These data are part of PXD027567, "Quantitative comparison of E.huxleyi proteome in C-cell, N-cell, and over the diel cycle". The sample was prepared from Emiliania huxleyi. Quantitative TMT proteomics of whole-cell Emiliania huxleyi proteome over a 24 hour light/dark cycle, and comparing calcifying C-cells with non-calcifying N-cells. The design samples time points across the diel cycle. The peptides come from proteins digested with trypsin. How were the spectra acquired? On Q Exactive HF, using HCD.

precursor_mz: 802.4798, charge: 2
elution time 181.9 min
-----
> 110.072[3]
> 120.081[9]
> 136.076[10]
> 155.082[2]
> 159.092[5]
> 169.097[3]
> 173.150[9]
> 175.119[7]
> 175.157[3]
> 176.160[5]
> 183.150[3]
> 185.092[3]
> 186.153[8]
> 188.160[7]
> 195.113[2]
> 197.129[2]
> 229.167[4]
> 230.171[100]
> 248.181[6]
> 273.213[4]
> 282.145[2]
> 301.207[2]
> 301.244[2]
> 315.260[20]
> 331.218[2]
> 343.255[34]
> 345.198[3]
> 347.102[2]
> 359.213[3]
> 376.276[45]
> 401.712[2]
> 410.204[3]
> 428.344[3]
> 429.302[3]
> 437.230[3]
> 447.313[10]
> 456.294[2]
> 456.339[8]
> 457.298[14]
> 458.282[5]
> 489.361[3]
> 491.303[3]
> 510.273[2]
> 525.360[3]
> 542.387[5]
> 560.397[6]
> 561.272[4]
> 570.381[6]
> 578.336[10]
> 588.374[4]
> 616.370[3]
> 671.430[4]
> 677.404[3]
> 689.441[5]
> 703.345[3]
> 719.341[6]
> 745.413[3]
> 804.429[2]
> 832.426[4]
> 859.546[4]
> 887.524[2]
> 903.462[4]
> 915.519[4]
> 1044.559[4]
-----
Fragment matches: 230.171: tag ion, 315.260: a1, 343.255: b1, 347.102: C(+57.02)EG internal, 376.276: y1, 428.344: a2, 429.302: y2-18, 447.313: y2, 456.339: b2, 542.387: y3-18, 560.397: y3, 588.374: a3, 616.370: b3, 671.430: y4-18, 689.441: y4, 745.413: b4, 859.546: y6, 887.524: a6, 915.519: b6, 1044.559: b7
Best candidate: (+229.16)-LLC(+57.02)EGIELAK(+229.16), 99%
Calculated monoisotopic mass: 1602.9421 Da | Error: +1.9 ppm | Explained intensity: 59% | Bonds covered: 8 of 9 | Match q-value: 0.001 | Residues whose order the peaks leave open: G5-I6